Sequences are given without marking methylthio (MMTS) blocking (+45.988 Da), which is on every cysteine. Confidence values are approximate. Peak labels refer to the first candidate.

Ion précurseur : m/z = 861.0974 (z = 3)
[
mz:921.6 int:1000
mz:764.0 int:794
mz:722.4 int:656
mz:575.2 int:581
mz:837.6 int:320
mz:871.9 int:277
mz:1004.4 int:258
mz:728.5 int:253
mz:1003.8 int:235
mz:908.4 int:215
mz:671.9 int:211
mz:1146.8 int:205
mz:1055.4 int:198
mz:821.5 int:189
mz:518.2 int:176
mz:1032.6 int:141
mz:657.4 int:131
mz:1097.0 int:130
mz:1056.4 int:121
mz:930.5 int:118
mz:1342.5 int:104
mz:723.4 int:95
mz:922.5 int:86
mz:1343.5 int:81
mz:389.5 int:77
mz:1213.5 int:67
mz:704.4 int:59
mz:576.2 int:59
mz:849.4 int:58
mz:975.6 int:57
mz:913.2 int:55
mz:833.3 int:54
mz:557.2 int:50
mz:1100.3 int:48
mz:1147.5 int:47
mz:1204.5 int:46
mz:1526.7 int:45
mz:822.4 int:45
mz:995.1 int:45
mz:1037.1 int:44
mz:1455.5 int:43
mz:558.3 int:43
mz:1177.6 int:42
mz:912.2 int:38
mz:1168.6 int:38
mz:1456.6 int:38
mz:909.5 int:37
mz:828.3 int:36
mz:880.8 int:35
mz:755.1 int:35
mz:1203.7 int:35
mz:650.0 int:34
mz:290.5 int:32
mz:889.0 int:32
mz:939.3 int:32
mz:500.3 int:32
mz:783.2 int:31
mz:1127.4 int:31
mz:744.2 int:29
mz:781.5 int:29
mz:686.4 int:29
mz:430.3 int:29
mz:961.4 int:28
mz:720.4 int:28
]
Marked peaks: b4 = 430.3; y4-H2O = 500.3; y4 = 518.2; y5-H2O = 557.2; y5 = 575.2; y5 isotope = 576.2; b6 = 657.4; b12++ = 671.9; y6-H2O = 704.4; y6 = 722.4; y6 isotope = 723.4; b13++ = 728.5; b7 = 744.2; b14++ = 764.0; y7 = 821.5; y7 isotope = 822.4; b15++ = 837.6; b16-H2O++ = 871.9; b16++ = 880.8; y8 = 908.4; y8 isotope = 909.5; b17-H2O++ = 921.6; b17++ = 930.5; b18-H2O++ = 995.1; b18++ = 1004.4; b19++ = 1032.6; y9 = 1055.4; y9 isotope = 1056.4; b20++ = 1097.0; b10 = 1100.3; b21++ = 1146.8; y21-H2O++ = 1168.6; y21++ = 1177.6; b11 = 1213.5; b12 = 1342.5; b12 isotope = 1343.5; b13 = 1455.5; b13 isotope = 1456.6; b14 = 1526.7
Candidates: {"NLSDQVSNELLELAFSVFGEVDR": "99%"}
Formula: C113H177N29O40 | Calculated mass: 2580.2708 Da | Precursor error: -0.2 ppm | Intensity explained: 85% | Backbone bonds with an ion: 16 of 22 | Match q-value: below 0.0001

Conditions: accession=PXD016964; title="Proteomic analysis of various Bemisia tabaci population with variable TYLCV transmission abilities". The sample material stems from Bemisia tabaci. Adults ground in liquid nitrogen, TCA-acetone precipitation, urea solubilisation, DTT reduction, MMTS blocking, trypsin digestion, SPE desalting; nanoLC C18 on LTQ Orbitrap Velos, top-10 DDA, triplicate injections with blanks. Recorded for this sample: material: whole adult insects; medium: cotton seedlings. Proteins were proteolysed with trypsin. Acquisition instrument: LTQ Orbitrap Velos. Fragment tolerance: 0.5 m/z.